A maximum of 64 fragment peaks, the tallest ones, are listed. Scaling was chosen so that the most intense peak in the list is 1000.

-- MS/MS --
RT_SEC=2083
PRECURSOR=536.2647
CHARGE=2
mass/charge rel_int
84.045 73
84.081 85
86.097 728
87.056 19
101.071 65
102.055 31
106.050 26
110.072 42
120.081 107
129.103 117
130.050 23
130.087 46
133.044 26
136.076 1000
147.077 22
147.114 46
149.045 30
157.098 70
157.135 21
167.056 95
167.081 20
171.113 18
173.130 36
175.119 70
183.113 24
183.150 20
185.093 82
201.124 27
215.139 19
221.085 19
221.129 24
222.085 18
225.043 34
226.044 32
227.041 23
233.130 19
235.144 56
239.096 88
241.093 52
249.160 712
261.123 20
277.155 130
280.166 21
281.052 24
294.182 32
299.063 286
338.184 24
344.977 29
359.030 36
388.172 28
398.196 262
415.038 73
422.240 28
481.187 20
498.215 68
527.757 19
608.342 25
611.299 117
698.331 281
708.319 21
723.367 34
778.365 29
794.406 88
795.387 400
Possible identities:
1. IYPSLC[+57.0215]YR	90%
Modified residues: carbamidomethylation on C6
Molecular formula: C49H74N12O13S
Theoretical neutral mass: 1070.5219 Da
Error: -6.6 ppm
Backbone bonds with an ion: 6 of 7
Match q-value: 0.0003
Measured neutral mass: 1070.515 Da
Order not shown by the fragments: I1-Y2
Peak labels: 136.076 = imm. Y; 86.097 = imm. L/I; 249.160 = a_2; 795.387 = y_6; 698.331 = y_5; 398.196 = y_6++; 277.155 = b_2; 611.299 = y_4; 185.093 = internal-PS; 157.098 = internal-PS-CO; 175.119 = y_1; 498.215 = y_3; 173.130 = internal-SL-CO; 778.365 = y_6-NH3; 201.124 = internal-SL; 133.044 = imm. C(cam); 338.184 = y_2; 183.113 = internal-SL-H2O; 261.123 = internal-YP; 167.081 = internal-PS-H2O; 481.187 = y_3-NH3; 233.130 = internal-YP-CO; 527.757 = p-NH3++

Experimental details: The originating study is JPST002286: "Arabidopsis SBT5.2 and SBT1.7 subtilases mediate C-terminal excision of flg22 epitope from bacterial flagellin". Recorded for this sample: organism: Arabidopsis thaliana; strain: Columbia; material: submerged culture medium; genotype: wild type; medium: B5 liquid medium with 1% sucrose; extract: Lys-C/trypsin digest. Proteins were proteolysed with trypsin. Spectra were acquired by HCD fragmentation; the instrument was Q Exactive.